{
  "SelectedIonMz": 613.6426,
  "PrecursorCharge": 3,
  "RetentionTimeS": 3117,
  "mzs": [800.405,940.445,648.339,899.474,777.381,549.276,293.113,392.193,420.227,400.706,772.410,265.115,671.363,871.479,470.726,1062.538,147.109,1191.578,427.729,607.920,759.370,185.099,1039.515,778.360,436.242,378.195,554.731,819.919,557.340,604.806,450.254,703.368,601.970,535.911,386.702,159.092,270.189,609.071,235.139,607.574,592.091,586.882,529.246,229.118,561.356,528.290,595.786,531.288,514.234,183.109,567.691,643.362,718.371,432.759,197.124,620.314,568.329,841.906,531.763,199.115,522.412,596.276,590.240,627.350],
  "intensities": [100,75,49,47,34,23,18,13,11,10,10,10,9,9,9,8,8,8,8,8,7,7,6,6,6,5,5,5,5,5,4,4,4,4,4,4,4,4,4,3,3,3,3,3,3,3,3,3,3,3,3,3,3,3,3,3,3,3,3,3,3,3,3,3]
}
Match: IRWTNEVYEVEC[Carbamidomethyl]IK, 0.99
Mods: carbamidomethylation on C12; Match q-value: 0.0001; Order not shown by the fragments: I1-R2, W3-N5, V10-E11, C12-K14
Explained peaks:
- 159.092: imm W
- 229.118: internal EV
- 270.189: b2
- 293.113: internal YE
- 392.193: b6-NH3²⁺
- 400.706: b6²⁺
- 420.227: y3
- 470.726: y7²⁺
- 648.339: y5
- 671.363: b5
- 759.370: y6-H2O
- 772.410: a6
- 777.381: y6
- 800.405: b6
- 871.479: a7
- 899.474: b7
- 940.445: y7
- 1039.515: y8
- 1062.538: b8
- 1191.578: b9

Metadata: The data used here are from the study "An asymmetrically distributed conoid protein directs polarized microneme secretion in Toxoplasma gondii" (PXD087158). The sample under study is from Toxoplasma gondii ME49. The digest was prepared with trypsin.